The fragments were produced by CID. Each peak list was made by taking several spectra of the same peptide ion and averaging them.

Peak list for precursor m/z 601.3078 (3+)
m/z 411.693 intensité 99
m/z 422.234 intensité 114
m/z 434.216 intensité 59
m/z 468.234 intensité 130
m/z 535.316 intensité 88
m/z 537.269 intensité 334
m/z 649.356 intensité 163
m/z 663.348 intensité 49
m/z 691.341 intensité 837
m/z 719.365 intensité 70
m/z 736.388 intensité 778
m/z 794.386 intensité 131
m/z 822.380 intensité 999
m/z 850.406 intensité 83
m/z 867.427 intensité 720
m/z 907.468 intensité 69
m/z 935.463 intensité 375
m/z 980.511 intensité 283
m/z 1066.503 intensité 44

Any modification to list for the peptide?
No modification to report.

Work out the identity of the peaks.
y3	422.23
y4	535.32
y5	649.36
y6	736.39
y7	867.43
y7++	434.22
y8	980.51
b5	537.27
b7	691.34
b8	822.38
b8++	411.69
b9	935.46
b9++	468.23
b10	1066.50
y6-NH3	719.37
y7-NH3	850.41
a7	663.35
a8	794.39
a9	907.47

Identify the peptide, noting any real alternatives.
RPPADPGMLMSNLFQK
Confidence: almost certain
Alternative assignments: -

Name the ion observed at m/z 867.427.
The ion y7 gives the peak at m/z 867.427; it corresponds to the last 7 residues (MSNLFQK), charge 1+.

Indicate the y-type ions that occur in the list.
y3, y4, y5, y6, y7 and y8.

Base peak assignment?
Identity of m/z 822.380: b8 - the first 8 residues (RPPADPGM), charge 1+.